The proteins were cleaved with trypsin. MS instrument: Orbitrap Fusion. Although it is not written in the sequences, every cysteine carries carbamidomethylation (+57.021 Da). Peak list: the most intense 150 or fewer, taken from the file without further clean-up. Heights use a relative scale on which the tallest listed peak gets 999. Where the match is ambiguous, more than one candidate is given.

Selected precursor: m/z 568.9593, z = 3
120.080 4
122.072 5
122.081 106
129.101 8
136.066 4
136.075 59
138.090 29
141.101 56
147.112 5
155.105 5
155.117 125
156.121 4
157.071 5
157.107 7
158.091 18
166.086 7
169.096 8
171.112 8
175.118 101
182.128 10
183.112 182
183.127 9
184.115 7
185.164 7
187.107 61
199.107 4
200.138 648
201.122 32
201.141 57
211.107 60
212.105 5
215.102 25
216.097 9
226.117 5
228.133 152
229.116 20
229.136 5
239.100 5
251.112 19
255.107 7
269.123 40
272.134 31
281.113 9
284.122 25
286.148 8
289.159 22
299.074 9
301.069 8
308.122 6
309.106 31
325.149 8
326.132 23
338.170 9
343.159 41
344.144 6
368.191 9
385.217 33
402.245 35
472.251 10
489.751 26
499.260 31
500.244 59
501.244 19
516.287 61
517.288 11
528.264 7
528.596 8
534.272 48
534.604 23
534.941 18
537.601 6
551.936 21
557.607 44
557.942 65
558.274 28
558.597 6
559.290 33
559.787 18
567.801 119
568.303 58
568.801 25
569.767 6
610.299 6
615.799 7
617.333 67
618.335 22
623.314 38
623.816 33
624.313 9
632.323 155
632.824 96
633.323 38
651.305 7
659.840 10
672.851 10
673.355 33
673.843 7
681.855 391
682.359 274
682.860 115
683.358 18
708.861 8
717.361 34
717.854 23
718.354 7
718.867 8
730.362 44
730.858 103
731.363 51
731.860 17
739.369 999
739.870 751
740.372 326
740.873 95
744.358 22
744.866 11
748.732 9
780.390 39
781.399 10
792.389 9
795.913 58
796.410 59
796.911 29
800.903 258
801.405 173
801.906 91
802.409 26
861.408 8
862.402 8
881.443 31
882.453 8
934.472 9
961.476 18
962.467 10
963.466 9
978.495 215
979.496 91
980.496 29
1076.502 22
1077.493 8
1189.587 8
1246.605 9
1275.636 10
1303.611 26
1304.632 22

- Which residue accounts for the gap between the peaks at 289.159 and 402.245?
  Difference 113.086, in line with leucine or isoleucine (L/I) (residue mass 113.084).

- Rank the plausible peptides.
  NLDVERPTYTNLNR (confidence 0.99)

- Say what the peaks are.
  y1 (175.118), y2 (289.159), y3 (402.245), y4 (516.287), y5 (617.333), y6 (780.390), y7 (881.443), y8 (978.495), y8++ (489.751), y10++ (632.323), y11++ (681.855), y12++ (739.369), y13++ (795.913), b2 (228.133), b3 (343.159), b10 (1189.587), b11 (1303.611), b12++ (708.861), y1-H2O (157.107), y1-NH3 (158.091), y2-NH3 (272.134), y3-NH3 (385.217), y4-NH3 (499.260), y8-NH3 (961.476), y9-NH3++ (559.290), y10-NH3 (1246.605), y10-H2O++ (623.314), y11-H2O++ (672.851), y12-H2O++ (730.362), y12-NH3++ (730.858), b2-NH3 (211.107), b3-H2O (325.149), b3-NH3 (326.132), a2 (200.138), internal PT-CO (171.112), internal DV-CO (187.107), internal PT (199.107), internal LD-CO (201.122), internal DV (215.102), internal TN (216.097), internal LD (229.116), internal ER (286.148), internal DVE (344.144), internal DVER (500.244), Imm-Y (136.075), a2 isotope (201.141), b2 isotope (229.136), internal DVER isotope (501.244), y4 isotope (517.288), y9-NH3++ isotope (559.787), y5 isotope (618.335), y10-H2O++ isotope (623.816), y10-H2O++ 2nd isotope (624.313), y10++ isotope (632.824), y10++ 2nd isotope (633.323), y11++ isotope (682.359), y11++ 2nd isotope (682.860), y11++ 3rd isotope (683.358), y12-NH3++ isotope (731.363), y12-NH3++ 2nd isotope (731.860), y12++ isotope (739.870), y12++ 2nd isotope (740.372), y12++ 3rd isotope (740.873), y6 isotope (781.399), y13++ isotope (796.410), y13++ 2nd isotope (796.911), y7 isotope (882.453), y8 isotope (979.496), y8 2nd isotope (980.496)